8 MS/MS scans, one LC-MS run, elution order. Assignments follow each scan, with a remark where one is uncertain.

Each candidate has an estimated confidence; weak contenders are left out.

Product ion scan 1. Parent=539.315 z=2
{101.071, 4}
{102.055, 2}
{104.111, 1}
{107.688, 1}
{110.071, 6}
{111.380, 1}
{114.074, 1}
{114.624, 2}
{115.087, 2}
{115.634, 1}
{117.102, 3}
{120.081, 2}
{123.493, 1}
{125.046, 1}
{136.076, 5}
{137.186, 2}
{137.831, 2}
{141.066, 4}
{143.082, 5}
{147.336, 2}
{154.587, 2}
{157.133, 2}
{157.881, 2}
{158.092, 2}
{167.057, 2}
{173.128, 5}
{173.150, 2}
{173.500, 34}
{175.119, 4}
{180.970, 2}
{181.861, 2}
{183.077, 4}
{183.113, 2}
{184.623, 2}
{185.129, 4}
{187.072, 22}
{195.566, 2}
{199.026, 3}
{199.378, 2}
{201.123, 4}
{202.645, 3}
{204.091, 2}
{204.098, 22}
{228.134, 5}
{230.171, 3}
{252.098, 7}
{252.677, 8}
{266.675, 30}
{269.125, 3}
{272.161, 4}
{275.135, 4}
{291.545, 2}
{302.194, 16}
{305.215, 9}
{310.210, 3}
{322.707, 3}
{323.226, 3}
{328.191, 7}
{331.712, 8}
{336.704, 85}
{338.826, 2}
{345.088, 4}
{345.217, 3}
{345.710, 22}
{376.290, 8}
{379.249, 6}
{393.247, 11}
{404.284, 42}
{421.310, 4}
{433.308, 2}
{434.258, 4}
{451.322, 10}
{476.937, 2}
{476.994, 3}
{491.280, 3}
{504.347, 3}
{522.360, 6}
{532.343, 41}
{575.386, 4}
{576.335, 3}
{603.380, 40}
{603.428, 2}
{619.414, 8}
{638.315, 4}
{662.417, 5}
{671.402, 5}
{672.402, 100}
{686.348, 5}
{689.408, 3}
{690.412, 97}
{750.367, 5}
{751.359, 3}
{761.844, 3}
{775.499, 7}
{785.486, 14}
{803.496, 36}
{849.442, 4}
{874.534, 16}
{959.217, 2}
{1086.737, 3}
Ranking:
1) [TMTpro]-VQASLAAN	0.98
Peak assignments:
672.40: b4-H2O
690.41: b4
404.28: b1
532.34: b2
603.38: b3
803.50: b5
187.07: y2-NH3
204.10: y2
874.53: b6
785.49: b5-H2O
305.22: cleaved tag
376.29: a1
775.50: a5
143.08: internal AA
662.42: a4
173.13: internal SL-CO
272.16: internal ASL
185.13: internal LA
201.12: internal SL
101.07: immonium Q
575.39: a3
275.14: y3
504.35: a2
183.11: internal SL-H2O
157.13: internal LA-CO
115.09: internal AA-CO

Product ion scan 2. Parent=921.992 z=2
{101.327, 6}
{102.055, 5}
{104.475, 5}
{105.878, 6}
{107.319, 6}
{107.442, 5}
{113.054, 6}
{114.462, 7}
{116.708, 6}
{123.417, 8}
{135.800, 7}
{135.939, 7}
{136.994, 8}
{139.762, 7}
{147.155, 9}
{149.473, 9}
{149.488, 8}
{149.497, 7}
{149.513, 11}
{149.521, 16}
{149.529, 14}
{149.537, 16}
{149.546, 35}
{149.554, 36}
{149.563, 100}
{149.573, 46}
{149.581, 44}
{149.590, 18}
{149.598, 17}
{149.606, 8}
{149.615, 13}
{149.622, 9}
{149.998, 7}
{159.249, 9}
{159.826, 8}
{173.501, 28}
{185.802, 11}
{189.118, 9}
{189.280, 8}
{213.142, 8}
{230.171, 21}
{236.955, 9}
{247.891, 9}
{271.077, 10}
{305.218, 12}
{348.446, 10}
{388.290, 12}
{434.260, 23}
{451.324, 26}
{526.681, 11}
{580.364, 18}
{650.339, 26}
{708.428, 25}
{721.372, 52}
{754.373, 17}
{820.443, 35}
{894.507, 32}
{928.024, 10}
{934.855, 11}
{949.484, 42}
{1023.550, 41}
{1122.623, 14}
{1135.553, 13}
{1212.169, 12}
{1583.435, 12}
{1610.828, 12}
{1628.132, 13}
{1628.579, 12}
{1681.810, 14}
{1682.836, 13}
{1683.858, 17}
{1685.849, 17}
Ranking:
1) [TMTpro]-ESEAVEWQQ[Deamidated]K[TMTpro]	0.98
Peak assignments:
721.37: b4
949.48: b6
1023.55: y5
820.44: b5
894.51: y4
650.34: b3
451.32: y1
708.43: y3
434.26: b1
580.36: y2
1122.62: y6
1135.55: b7
305.22: cleaved tag
102.06: immonium E

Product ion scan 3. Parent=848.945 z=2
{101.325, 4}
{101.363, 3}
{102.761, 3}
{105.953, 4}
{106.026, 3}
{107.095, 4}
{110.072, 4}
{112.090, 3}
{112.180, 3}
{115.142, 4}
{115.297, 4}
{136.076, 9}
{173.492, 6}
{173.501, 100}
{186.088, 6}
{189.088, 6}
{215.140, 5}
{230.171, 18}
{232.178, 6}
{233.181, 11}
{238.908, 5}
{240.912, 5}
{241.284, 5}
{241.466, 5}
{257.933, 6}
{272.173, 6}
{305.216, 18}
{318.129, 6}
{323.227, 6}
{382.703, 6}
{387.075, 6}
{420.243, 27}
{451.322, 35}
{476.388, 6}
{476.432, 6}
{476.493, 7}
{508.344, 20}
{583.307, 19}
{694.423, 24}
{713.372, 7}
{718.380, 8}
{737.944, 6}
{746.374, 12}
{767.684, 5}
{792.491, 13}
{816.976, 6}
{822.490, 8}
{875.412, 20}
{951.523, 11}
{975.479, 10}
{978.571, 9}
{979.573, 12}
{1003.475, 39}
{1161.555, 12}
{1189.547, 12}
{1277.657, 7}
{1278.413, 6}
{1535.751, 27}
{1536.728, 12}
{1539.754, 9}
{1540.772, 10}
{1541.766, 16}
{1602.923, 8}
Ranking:
1) [TMTpro]-N[Deamidated]YYEQWGK[TMTpro]	0.99
Peak assignments:
1003.48: b5
451.32: y1
420.24: b1
694.42: y3
875.41: b4
508.34: y2
583.31: b2
305.22: cleaved tag
1161.56: a6
746.37: b3
1189.55: b6
951.52: y5
975.48: a5
136.08: immonium Y
718.38: a3
822.49: y4
1277.66: y7

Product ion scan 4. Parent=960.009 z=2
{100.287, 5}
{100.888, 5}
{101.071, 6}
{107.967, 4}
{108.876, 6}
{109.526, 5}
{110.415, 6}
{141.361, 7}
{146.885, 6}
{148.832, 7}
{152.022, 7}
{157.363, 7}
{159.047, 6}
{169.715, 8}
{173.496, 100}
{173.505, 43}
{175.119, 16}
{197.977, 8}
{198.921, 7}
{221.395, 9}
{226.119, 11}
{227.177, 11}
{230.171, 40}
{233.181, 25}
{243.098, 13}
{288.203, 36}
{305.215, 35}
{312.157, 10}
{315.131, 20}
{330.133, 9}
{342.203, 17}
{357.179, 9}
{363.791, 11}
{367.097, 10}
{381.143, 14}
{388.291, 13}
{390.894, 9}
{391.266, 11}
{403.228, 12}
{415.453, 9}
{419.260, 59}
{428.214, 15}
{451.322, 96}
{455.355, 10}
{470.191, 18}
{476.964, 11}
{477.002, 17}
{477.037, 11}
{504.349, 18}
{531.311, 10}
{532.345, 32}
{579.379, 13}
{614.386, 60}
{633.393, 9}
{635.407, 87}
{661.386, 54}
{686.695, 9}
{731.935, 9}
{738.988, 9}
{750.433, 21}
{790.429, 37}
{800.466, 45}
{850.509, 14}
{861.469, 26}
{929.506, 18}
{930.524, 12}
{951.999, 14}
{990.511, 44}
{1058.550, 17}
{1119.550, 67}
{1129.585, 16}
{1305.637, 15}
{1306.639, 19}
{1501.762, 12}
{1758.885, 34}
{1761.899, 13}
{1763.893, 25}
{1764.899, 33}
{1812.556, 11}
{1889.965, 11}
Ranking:
1) [TMTpro]-NLQ[Deamidated]EAEEWYK[TMTpro]	0.99
Peak assignments:
451.32: y1
1119.55: b7
614.39: y2
419.26: b1
661.39: b3
800.47: y3
990.51: b6
790.43: b4
305.22: cleaved tag
532.35: b2
861.47: b5
1306.64: b8 M+1
504.35: a2
929.51: y4
1058.55: y5
1129.59: y6
1305.64: b8
391.27: a1
633.39: a3
330.13: internal Q[Deamidated]EA

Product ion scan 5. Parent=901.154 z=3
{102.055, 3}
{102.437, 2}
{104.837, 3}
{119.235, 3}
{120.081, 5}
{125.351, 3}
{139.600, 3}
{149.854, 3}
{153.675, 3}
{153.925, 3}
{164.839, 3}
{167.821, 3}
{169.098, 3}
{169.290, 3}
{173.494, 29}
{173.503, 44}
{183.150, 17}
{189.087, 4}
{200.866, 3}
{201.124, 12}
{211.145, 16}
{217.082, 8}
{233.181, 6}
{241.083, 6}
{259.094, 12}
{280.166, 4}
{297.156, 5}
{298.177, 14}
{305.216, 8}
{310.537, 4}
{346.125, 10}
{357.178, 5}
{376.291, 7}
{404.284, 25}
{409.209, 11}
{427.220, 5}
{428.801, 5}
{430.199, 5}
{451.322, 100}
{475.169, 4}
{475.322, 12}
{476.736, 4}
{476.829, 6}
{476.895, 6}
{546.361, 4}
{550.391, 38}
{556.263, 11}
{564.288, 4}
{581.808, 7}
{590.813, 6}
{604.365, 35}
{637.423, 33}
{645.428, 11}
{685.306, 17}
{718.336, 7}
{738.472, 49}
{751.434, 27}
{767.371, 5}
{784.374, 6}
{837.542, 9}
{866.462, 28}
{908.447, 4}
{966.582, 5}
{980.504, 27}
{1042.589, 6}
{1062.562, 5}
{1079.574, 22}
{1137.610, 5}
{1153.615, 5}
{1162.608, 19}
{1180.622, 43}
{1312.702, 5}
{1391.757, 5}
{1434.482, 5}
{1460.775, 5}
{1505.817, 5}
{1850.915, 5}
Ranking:
1) [TMTpro]-VAEFN[Deamidated]NVTPLSEEEVTSVK[TMTpro]	0.98
Peak assignments:
451.32: y1
738.47: y4
1180.62: b8
550.39: y2
604.37: b3
637.42: y3
866.46: b5
980.50: b6
751.43: b4
404.28: b1
1079.57: b7
1162.61: b8-H2O
183.15: internal PL-CO
685.31: internal PLSEEE
211.15: internal PL
298.18: internal VTP
475.32: b2
201.12: internal VT
259.09: internal EE
556.26: internal PLSEE
346.13: internal SEE
837.54: y5
305.22: cleaved tag
217.08: internal SE
376.29: a1
241.08: internal EE-H2O
427.22: internal PLSE
966.58: y6
1460.78: b11-NH3
120.08: immonium F
280.17: internal VTP-H2O
475.17: internal SEEE
189.09: internal TS
102.06: immonium E

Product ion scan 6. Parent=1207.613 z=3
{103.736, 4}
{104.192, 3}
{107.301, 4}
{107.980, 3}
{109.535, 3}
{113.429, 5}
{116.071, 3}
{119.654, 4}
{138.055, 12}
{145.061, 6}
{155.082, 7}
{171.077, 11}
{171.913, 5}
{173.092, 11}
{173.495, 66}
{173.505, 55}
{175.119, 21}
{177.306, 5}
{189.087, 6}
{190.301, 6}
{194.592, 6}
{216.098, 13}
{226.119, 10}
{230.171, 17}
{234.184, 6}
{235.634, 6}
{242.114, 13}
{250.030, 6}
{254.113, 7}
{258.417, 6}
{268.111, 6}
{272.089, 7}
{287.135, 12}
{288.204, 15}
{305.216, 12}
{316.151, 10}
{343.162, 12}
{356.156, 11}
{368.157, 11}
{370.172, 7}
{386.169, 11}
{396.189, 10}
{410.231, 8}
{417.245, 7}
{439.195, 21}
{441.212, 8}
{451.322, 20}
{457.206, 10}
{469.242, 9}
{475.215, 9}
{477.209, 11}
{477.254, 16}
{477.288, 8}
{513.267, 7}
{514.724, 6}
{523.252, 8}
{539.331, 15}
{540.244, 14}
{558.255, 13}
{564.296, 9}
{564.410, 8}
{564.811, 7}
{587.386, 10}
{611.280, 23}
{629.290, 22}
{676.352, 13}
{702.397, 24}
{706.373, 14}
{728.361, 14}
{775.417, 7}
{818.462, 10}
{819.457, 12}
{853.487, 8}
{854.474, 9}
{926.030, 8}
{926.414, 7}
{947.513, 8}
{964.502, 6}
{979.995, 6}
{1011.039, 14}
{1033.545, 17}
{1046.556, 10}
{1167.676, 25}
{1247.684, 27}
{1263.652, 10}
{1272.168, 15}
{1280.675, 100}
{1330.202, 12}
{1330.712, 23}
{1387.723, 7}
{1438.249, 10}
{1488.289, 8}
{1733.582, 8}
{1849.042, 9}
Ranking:
1) SGASTATAVTDVPSGNLAGAGEAGK[TMTpro]LEEVMQELR	0.90
Peak assignments:
1280.68: y22++
1330.71: y23++ M+1
629.29: b8-H2O
175.12: y1
288.20: y2
1272.17: y22-NH3++
728.36: b9-H2O
1011.04: y16++
676.35: y5
242.11: internal PSG
558.26: b7-H2O
216.10: b3
305.22: cleaved tag
1330.20: y23++
356.16: internal PSGN
386.17: b5-H2O
1046.56: y17++
818.46: y11++
1438.25: y25++
457.21: b6-H2O
316.15: internal VTD
475.22: b6
469.24: internal PSGNL
775.42: y6
417.25: y3
1387.72: y24++
145.06: b2

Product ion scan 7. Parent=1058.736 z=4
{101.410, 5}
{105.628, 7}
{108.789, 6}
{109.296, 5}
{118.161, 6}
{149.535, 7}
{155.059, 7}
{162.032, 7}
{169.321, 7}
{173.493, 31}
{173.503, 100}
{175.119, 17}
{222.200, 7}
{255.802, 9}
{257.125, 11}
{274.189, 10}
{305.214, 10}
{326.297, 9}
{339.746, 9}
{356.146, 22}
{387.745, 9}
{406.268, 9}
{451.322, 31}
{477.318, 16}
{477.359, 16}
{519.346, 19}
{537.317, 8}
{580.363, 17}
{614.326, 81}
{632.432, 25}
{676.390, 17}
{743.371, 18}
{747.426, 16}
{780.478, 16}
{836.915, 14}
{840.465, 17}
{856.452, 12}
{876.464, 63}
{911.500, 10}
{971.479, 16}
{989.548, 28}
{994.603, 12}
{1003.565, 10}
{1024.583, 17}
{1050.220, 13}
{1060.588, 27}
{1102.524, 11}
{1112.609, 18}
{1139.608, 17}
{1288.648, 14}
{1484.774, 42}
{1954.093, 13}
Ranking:
1) [TMTpro]-EELAELAQQAN[Deamidated]PEEIQLGEDEDEDEMDLEPNEVR	0.35
2) [TMTpro]-EELAELAQQANPEEIQLGEDEDEDEMDLEPNEVR picked at isotope +1	0.30
3) [TMTpro]-EELAELAQQANPEEIQ[Deamidated]LGEDEDEDEMDLEPNEVR	0.10
4) [TMTpro]-EELAELAQQ[Deamidated]ANPEEIQLGEDEDEDEMDLEPNEVR	0.10
Either deamidation, or the instrument picked a heavier isotope.
Peak assignments under the best match:
614.33: y5
876.46: b5
1484.77: b11-H2O
989.55: b6
1060.59: b7
356.15: internal PEE
743.37: y6
676.39: b3
175.12: y1
971.48: y8
747.43: b4
856.45: y7
1102.52: y9
274.19: y2
305.21: cleaved tag
406.27: a1

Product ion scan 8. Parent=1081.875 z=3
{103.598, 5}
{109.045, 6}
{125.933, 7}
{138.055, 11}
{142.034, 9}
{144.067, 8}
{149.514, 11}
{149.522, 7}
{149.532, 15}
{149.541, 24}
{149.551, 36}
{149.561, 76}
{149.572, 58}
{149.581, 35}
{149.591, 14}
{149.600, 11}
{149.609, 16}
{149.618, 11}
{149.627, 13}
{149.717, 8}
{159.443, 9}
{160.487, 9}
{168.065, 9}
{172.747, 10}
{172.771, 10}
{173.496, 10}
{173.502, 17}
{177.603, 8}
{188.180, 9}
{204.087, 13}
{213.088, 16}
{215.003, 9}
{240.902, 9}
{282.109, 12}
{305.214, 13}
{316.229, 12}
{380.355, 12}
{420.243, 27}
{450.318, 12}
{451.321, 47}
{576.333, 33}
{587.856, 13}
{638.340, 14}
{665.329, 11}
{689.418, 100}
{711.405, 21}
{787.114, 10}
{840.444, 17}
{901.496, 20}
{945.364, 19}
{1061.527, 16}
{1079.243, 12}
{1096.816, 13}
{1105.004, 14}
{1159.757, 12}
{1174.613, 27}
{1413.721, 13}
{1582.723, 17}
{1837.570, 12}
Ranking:
1) [TMTpro]-N[Deamidated]GVLPDC[Carbamidomethyl]LTDGADVVSDLEQEEMK[TMTpro]	0.90
Peak assignments:
689.42: b4
451.32: y1
576.33: b3
420.24: b1
1174.61: b8
711.41: y3
901.50: b6
840.44: y4
1061.53: b7
305.21: cleaved tag

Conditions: Material from Mus musculus was analysed. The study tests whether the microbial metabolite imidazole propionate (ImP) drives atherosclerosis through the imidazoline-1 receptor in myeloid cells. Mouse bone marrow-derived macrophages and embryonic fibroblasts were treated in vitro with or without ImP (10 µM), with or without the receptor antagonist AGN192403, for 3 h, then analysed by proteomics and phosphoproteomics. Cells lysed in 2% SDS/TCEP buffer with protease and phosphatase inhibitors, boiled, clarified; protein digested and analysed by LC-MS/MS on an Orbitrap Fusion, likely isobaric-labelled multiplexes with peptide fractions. Cleaved with trypsin. Mass spectrometer: Orbitrap Fusion. Fragmentation method: HCD.